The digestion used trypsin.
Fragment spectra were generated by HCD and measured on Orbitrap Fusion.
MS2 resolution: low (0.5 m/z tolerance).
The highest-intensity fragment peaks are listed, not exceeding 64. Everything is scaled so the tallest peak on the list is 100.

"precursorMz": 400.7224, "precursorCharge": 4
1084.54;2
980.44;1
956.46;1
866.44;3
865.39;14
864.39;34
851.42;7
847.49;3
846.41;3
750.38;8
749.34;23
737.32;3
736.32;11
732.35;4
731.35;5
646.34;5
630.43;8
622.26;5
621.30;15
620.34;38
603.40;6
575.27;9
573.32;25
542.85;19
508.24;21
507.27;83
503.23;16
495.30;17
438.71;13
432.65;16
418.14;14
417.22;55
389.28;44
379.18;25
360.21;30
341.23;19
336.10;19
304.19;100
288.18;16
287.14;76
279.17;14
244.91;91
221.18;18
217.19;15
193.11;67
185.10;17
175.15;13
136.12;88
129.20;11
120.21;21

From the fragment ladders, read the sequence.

Precursor at m/z 400.7224 and 4+, hence neutral mass 1598.860 Da.

y ladder (C-terminus first), start = water + proton (19.018):
y? 360.21: +341.19 = a gap of unknown composition
y? 507.27: +147.06 = F
y? 620.34: +113.07 = L/I
y? 749.34: +129.00 = E
y? 864.39: +115.05 = D
y? 1084.54: +220.15 = tentatively G + Y, order unknown
From the final y ion to the whole peptide (MH+): 515.33 = a gap of unknown composition

b ions in order from the N-terminus, measured from a proton (1.007):
b2 304.19: +303.18 = tentatively F + R, or M(+15.99) + R, order unknown
b3 417.22: +113.03 = L/I
b? 573.32: +156.10 = tentatively R, or G + V, order unknown
b? 736.32: +163.00 = Y
b? 851.42: +115.10 = D
b? 980.44: +129.02 = E

From b 417.22, y 1084.54 and the neutral mass: 99.12 = V
From b 573.32, y 1084.54 and the neutral mass: 56.98 = G

These singly charged ions give only part of the sequence: <303.18>LVGYDELF<341.19>. Leu and Ile weigh the same, so both are written L.

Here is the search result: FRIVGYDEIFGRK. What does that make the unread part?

Gap 303.18 -> FR (303.170)
Gap 341.19 -> GRK (341.218)
Calculated mass 1598.857 Da; observed 1598.860 Da.

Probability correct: 99%
Ions assigned: 304.19 (b2), 136.12 (imm. Y), 507.27 (y4), 287.14 (b5++ or b2-NH3), 417.22 (b3), 389.28 (a3), 620.34 (y5), 864.39 (y7), 360.21 (y3), 573.32 (b5), 749.34 (y6), 508.24 (y4 13C), 542.85 (y9++), 432.65 (y7++), 621.30 (y5 13C), 418.14 (b3 13C), 865.39 (y7 13C), 736.32 (b6), 750.38 (y6 13C), 851.42 (b7), 603.40 (y5-NH3), 731.35 (y6-H2O), 737.32 (b6 13C), 846.41 (y7-H2O), 1084.54 (y9), 980.44 (b8)